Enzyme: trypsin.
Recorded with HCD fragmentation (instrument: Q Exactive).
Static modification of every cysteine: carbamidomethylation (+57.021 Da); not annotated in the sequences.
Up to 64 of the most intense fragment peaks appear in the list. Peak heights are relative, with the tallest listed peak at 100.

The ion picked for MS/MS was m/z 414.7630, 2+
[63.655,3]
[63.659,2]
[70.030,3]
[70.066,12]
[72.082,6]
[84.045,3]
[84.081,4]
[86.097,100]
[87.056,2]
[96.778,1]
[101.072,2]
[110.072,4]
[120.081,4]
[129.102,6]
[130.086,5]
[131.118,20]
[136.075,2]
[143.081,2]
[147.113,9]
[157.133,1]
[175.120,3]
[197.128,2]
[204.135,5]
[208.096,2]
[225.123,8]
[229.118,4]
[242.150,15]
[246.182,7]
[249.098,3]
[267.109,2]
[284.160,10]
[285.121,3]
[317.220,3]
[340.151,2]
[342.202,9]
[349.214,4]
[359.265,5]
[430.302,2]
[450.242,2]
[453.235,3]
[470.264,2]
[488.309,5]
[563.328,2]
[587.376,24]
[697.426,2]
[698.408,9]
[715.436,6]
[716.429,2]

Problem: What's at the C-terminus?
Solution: Lysine (K).

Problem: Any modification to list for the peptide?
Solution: No.

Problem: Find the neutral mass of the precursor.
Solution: (m/z − 1.00728) × 2 = 827.511 Da.

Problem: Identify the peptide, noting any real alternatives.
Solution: LQVELVK (confidence 99%)

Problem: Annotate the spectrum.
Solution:
* 72.082 = immonium V
* 84.045 = immonium E-H2O
* 84.081 = immonium K-NH3
* 86.097 = immonium L/I
* 101.072 = immonium Q
* 129.102 = y1-H2O
* 130.086 = y1-NH3
* 147.113 = y1
* 225.123 = b2-NH3
* 229.118 = VE internal
* 242.150 = b2
* 246.182 = y2
* 342.202 = VEL internal
* 349.214 = y6-H2O^2+
* 359.265 = y3
* 453.235 = b4-NH3
* 470.264 = b4
* 488.309 = y4
* 587.376 = y5
* 697.426 = y6-H2O
* 698.408 = y6-NH3
* 715.436 = y6

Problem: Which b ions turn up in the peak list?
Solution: b2 and b4.